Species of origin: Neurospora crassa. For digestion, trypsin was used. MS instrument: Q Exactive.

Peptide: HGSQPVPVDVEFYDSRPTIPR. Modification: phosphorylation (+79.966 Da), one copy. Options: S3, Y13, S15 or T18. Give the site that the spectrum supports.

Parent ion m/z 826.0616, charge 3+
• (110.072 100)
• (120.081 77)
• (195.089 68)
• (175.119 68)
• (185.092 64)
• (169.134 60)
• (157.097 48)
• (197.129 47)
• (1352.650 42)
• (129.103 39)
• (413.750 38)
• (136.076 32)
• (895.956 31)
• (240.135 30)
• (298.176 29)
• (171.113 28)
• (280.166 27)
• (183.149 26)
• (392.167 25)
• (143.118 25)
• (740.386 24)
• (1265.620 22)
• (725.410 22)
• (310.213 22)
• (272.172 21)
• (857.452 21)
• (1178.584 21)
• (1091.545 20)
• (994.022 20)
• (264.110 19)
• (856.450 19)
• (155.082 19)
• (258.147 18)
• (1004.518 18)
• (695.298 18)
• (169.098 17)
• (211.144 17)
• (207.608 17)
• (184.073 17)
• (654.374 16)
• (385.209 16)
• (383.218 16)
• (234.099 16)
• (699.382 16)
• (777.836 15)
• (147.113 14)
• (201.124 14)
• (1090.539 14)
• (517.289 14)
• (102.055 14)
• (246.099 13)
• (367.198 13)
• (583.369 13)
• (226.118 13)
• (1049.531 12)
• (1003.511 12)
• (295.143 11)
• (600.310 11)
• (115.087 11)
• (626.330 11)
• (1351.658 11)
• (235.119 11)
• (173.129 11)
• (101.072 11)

The fragment evidence, y_12++ at 740.386, y_15++ at 895.956 and y_17++ at 994.022, agrees with S3 but not with Y13. Evidence: y_7++ at 413.750, y_12++ at 740.386 and y_15++ at 895.956. Fits S3. Does not fit S15. There is a fit between y_7++ at 413.750, y_12++ at 740.386 and y_15++ at 895.956 and S3, and none between y_7++ at 413.750, y_12++ at 740.386 and y_15++ at 895.956 and T18. It is on S3, making the peptide HGS[Phospho]QPVPVDVEFYDSRPTIPR.

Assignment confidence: very strong
Fragment matches: 101.07 is imm. Q | 102.06 is imm. E | 110.07 is imm. H | 120.08 is imm. F | 136.08 is imm. Y | 175.12 is y_1 | 195.09 is b_2 | 264.11 is b_3-H3PO4 | 272.17 is y_2 | 392.17 is b_7++ | 413.75 is y_7++ | 626.33 is y_10++ | 740.39 is y_12++ | 895.96 is y_15++ | 994.02 is y_17++ | 1049.53 is y_18-NH3++